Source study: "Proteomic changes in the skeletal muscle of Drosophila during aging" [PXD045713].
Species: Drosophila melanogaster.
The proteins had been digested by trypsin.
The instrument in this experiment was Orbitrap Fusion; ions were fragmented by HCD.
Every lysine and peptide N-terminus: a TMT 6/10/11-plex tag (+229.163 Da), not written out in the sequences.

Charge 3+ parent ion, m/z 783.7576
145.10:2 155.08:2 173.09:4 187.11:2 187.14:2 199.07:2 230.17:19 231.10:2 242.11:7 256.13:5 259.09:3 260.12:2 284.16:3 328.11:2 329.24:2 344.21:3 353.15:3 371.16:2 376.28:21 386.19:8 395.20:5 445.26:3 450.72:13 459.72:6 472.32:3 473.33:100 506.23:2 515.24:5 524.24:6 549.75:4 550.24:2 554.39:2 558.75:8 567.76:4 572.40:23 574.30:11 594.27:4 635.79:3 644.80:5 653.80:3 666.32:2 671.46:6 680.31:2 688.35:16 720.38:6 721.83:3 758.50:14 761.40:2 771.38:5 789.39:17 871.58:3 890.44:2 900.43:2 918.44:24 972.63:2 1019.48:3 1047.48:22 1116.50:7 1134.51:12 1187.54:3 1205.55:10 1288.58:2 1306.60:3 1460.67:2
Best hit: NTENTEESATATLSVVPK (0.99)
Modified residues: only the fixed ones
Chemical formula: C94[13C]8H171N23[15N]2O37
Precursor mass error: +1.4 ppm
Matched intensity: 76%
Bonds covered: 17 of 17
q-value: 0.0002
Taxon: Drosophila melanogaster
Measured neutral mass: 2348.251 Da
Residues the ladder does not order: none
Marked peaks:
y1 376.28
y2 473.33
y3 572.40
y4 671.46
y5 758.50
y6 871.58
y7 972.63
b1 344.21
b2 445.26
b3 574.30
b4 688.35
b5 789.39
b6 918.44
b7 1047.48
b8 1134.51
b9 1205.55
b10 1306.60
y3-H2O 554.39
b5-H2O 771.38
b6-H2O 900.43
b8-H2O 1116.50
b9-H2O 1187.54
b10-H2O 1288.58
b12-H2O 1460.67
a5 761.40
a6 890.44
a7 1019.48
int. AT-CO 145.10
int. AT-H2O 155.08
int. AT 173.09
int. SV 187.11
int. TE 231.10
int. SAT-H2O 242.11
int. EE 259.09
int. SAT 260.12
cleaved tag 230.17